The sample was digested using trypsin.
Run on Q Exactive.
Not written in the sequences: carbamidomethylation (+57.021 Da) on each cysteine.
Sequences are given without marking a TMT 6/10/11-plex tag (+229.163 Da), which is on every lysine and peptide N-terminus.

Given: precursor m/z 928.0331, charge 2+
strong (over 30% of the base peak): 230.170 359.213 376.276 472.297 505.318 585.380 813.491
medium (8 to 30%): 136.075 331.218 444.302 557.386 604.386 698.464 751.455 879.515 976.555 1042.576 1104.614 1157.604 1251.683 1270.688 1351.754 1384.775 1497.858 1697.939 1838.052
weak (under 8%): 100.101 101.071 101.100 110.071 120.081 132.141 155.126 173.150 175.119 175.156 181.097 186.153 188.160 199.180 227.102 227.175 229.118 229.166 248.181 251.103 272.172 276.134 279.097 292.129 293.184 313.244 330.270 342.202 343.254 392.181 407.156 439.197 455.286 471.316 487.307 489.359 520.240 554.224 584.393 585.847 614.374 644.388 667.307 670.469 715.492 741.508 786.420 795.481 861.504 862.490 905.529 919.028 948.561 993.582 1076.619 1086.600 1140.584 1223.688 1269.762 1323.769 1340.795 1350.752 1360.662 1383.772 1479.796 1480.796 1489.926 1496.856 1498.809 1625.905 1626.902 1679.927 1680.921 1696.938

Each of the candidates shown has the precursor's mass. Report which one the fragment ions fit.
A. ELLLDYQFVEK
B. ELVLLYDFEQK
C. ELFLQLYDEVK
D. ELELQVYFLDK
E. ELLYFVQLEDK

A, sequence ELLLDYQFVEK. Counting the matched b and y ions gives 20 for A, 7 for B, 8 for C, 10 for D and 9 for E.

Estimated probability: 99%
Annotated peaks: immonium Q at 101.071, immonium F at 120.081, immonium Y at 136.075, int(LL-CO) at 199.180, int(LL) at 227.175, int(LD) at 229.118, intact tag at 230.170, int(DY-CO) at 251.103, int(QF) at 276.134, int(DY) at 279.097, int(YQ) at 292.129, a1 at 331.218, int(LLD) at 342.202, b1 at 359.213, y1 at 376.276, int(LDY) at 392.181, int(DYQ) at 407.156, int(YQF) at 439.197, a2 at 444.302, int(LLLD) at 455.286, b2 at 472.297, y2-H2O at 487.307, y2 at 505.318, int(LDYQ) at 520.240, int(DYQF) at 554.224, a3 at 557.386, b3 at 585.380, y3 at 604.386, a4 at 670.469, b4 at 698.464, y4 at 751.455, b5-H2O at 795.481, b5 at 813.491, y5-H2O at 861.504, y5-NH3 at 862.490, y5 at 879.515, prec-H2O 2+ at 919.028, a6 at 948.561, b6 at 976.555, y6 at 1042.576, a7 at 1076.619, b7-H2O at 1086.600, b7 at 1104.614, y7-NH3 at 1140.584, y7 at 1157.604, a8 at 1223.688, b8 at 1251.683, y8 at 1270.688, b9 at 1350.752, y9 at 1383.772, b10 at 1479.796, y10 at 1496.856